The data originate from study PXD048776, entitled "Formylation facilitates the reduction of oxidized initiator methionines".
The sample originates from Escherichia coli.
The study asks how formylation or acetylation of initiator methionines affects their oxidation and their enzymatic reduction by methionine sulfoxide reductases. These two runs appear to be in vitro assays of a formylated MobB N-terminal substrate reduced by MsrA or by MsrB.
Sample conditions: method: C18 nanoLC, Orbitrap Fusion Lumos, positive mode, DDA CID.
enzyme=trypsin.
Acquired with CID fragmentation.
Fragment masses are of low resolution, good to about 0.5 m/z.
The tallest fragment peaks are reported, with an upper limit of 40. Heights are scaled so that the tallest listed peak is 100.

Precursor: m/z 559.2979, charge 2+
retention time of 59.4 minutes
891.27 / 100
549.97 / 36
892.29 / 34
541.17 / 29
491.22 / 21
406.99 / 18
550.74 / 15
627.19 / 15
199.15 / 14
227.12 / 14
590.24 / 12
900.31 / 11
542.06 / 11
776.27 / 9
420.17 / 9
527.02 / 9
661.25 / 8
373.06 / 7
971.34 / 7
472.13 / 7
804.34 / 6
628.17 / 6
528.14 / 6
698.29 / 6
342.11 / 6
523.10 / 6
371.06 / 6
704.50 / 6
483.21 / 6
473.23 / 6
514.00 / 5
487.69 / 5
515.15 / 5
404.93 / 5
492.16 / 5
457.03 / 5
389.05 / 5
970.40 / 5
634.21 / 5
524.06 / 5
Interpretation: LIDDAVAW[Oxidation]AK (0.90)
Error: -0.2 ppm
Bonds covered: 8 of 9
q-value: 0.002
Protein: Transaldolase B (talB, P0A871)
Residues: 51-60
Measured neutral mass: 1116.581 Da
Fragment assignments:
a2: 199.15
b2: 227.12
b3: 342.11
y3: 420.17
b4: 457.03
y4: 491.22
y4 13C: 492.16
b5: 528.14
prec-H2O++: 549.97
y5: 590.24
b6: 627.19
b6 13C: 628.17
y6: 661.25
b7: 698.29
y7: 776.27
y8: 891.27
y8 13C: 892.29
b8: 900.31
b9: 971.34